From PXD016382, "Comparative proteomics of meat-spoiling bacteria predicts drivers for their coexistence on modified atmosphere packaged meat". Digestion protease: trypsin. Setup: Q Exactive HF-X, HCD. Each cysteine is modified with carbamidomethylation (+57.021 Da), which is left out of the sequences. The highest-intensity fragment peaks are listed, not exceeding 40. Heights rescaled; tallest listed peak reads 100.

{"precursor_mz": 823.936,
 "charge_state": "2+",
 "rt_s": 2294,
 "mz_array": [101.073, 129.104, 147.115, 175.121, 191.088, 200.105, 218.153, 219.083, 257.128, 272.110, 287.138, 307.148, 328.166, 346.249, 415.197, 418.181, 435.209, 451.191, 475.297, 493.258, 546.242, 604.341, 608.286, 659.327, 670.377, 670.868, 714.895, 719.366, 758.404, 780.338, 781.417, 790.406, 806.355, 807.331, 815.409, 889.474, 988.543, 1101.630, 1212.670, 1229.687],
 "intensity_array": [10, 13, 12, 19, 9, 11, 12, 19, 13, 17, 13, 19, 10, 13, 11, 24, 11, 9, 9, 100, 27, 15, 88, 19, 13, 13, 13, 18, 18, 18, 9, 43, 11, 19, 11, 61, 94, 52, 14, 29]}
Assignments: Q immonium at 101.073, y1-H2O+ at 129.104, y1+ at 147.115, a2+ at 191.088, int AQ at 200.105, y2+ at 218.153, b2+ at 219.083, int QQ at 257.128, b3-H2O+ at 272.110, int SAQ at 287.138, int AQQ at 328.166, y3+ at 346.249, int SAQQ at 415.197, b4+ at 418.181, y4+ at 475.297, b5+ at 546.242, y5+ at 604.341, b6+ at 659.327, y12-H2O++ at 670.377, y12-NH3++ at 670.868, y13++ at 714.895, y6+ at 719.366, y7+ at 790.406, y8+ at 889.474, y9+ at 988.543, y10+ at 1101.630, y11-NH3+ at 1212.670, y11+ at 1229.687
Match: MSAQQIVVADEEKAK
Confidence: near certain
Modified residues: none
Molecular formula: C69H119N19O25S
Theoretical neutral mass: 1645.8345 Da
Intensity explained: 65%
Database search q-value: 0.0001
Organism: Carnobacterium divergens
Measured neutral mass: 1645.857 Da
Residues whose order the peaks leave open: M1-S2, A3-Q4